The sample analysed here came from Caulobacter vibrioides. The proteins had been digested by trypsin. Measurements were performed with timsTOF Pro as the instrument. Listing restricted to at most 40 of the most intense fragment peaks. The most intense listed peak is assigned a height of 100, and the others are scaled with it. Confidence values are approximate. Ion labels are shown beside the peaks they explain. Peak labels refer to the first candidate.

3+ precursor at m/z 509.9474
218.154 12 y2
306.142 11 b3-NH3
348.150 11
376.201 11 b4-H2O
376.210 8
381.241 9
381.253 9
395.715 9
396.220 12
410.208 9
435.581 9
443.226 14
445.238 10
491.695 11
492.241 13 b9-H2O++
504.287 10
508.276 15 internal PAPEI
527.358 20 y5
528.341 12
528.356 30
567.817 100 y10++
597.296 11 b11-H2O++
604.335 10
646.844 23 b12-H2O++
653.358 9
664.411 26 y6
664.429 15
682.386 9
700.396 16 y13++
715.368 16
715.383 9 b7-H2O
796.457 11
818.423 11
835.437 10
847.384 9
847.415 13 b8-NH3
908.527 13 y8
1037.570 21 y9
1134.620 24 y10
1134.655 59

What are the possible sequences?
QPPAPEIMHPLVAK, high

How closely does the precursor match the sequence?
A theoretical m/z of 509.9499 puts the error at -4.9 ppm.

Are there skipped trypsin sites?
Zero missed sites.

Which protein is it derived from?
Pyruvate, phosphate dikinase (CC_1471, Q9A891), residues 721 to 734.

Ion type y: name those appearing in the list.
y2, y5, y6, y8, y9, y10 and y13.